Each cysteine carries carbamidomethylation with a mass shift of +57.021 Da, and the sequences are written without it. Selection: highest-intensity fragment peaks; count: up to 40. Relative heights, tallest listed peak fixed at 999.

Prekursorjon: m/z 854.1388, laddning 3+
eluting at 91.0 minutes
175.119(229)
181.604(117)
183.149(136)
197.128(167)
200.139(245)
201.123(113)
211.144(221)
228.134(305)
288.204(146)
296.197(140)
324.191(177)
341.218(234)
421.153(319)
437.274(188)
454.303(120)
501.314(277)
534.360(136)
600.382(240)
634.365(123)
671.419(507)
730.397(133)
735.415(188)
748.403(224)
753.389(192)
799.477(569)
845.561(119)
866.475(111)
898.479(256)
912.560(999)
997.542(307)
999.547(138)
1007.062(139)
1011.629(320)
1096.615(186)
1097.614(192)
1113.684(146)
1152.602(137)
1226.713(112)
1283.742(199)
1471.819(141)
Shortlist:
#1 QVLLMYPIMSTGNTVLQAVNVLR [99%]
Error: +1.1 ppm
Share of listed intensity explained: 65%
Bonds covered: 15 of 22
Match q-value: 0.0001
Protein: Uracil phosphoribosyltransferase homolog (kri, M9PHI7)
Protein positions: 185-207
Protein's organism: Drosophila melanogaster
Annotated peaks:
175.119	y1 +R
288.204	y2 +L
501.314	y4 +NV
600.382	y5 +V
671.419	y6 +A
799.477	y7 +Q
912.560	y8 +L
1011.629	y9 +V
1226.713	y11 +NT
1283.742	y12 +G
1471.819	y14 +ST
228.134	b2 +QV
341.218	b3 +L
454.303	b4 +L
748.403	b6 +MY
324.191	b3-NH3
437.274	b4-NH3
730.397	b6-H2O
200.139	a2
183.149	internal PI-CO
201.123	internal TV
211.144	internal PI

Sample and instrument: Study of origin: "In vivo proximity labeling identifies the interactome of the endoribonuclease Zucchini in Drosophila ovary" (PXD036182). Sample: Drosophila melanogaster. Sample conditions: material: ovary; genotype: transgenic Zucchini-TurboID; treatment: bait: Zucchini-TurboID; extract: streptavidin-enriched biotinylated peptides. Proteolysis: trypsin. Setup: Orbitrap Eclipse, HCD.